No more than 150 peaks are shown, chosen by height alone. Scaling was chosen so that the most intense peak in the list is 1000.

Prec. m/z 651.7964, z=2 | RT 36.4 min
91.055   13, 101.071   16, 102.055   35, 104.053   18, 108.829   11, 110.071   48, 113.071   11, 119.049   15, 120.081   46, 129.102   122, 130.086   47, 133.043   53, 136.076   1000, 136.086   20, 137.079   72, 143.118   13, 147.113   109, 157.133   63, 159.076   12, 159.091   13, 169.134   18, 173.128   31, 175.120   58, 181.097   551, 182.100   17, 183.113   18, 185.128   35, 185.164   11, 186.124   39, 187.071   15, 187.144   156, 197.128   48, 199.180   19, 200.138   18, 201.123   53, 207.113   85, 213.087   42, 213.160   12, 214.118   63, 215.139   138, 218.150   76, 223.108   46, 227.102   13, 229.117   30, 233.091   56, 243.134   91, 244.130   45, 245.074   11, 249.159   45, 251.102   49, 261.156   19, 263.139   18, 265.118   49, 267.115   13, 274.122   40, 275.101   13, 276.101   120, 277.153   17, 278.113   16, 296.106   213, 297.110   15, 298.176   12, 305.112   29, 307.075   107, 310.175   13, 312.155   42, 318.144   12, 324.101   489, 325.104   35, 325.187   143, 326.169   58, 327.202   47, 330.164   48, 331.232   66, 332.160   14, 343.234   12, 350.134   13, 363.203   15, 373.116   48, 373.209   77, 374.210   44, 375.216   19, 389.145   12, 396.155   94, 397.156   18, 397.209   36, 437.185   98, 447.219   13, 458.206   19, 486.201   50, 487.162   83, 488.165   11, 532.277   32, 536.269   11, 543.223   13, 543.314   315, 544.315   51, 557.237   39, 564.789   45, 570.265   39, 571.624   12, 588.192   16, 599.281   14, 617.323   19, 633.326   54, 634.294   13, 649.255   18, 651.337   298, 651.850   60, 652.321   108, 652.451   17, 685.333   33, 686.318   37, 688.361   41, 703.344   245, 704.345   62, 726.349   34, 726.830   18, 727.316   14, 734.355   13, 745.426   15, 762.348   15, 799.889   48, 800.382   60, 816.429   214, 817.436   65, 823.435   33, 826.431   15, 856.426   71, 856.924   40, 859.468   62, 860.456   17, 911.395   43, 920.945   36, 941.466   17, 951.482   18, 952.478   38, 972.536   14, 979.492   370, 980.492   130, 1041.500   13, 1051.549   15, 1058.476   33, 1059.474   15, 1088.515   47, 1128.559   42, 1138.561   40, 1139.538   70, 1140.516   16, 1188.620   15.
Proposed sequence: YC[+57.0215]YIC[+57.0215]PDIAK
Confidence: almost certain, 99%
Calculated monoisotopic mass: 1301.5784 Da | Cleavages seen: 8 of 9 | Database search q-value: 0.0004
Peak annotations:
  136.076 imm Y
  324.101 b2
  979.492 y8
  543.314 y5
  703.344 y6
  816.429 y7
  296.106 a2
  980.492 y8 13C
  129.102 y1-H2O
  147.113 y1
  437.185 internal C[+57.0215]YI
  487.162 b3
  218.150 y2
  137.079 imm Y 13C
  331.232 y3
  817.436 y7 13C
  157.133 internal IA-CO
  704.345 y6 13C
  326.169 internal PDI
  133.043 imm C(cam)
  201.123 y2-NH3
  544.315 y5 13C
  486.201 internal IC[+57.0215]PD
  373.116 internal C[+57.0215]PD
  130.086 y1-NH3
  249.159 internal YI-CO
  213.087 internal PD
  274.122 internal IC[+57.0215]
  570.265 y9++
  686.318 y6-NH3
  397.209 internal PDIA
  185.128 internal IA
  325.104 b2 13C
  685.333 y6-H2O
  229.117 internal DI
  200.138 y2-H2O
  277.153 internal YI
  297.110 a2 13C
  488.165 b3 13C

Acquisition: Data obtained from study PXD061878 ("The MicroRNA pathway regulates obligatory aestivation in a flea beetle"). The sample analysed here came from Psylliodes chrysocephalus. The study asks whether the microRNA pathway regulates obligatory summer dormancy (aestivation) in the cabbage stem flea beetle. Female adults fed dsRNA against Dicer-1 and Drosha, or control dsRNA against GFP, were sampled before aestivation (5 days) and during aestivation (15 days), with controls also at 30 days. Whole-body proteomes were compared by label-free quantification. Recorded for this sample: material: whole body, adult females (pool of 4). The proteins had been digested by trypsin. Instrument and fragmentation method: Q Exactive, HCD.